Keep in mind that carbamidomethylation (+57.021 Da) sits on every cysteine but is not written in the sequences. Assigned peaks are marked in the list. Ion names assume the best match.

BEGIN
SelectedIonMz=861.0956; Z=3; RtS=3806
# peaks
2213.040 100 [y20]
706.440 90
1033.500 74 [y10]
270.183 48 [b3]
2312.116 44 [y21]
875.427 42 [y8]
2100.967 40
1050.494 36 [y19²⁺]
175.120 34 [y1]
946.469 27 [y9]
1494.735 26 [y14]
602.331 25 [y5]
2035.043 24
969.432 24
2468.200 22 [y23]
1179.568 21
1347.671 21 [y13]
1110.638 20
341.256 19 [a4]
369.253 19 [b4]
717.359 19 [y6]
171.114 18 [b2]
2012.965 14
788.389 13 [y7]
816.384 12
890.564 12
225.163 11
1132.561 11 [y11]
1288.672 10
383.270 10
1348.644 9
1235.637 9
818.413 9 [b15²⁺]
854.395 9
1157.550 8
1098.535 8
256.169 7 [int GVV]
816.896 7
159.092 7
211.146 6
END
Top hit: IGVVISSYMHFTNVSASADQALDR
Assignment confidence: 0.99
Also possible: n/a
Modified residues: none
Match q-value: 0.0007
Taxon: Homo sapiens
Neutral mass: 2580.265 Da
Stretches of unproven order: S6-H10, T12-N13, Q20-D23

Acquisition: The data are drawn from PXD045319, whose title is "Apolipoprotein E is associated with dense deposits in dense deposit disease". The sample was taken from Homo sapiens. Proteolysis: trypsin.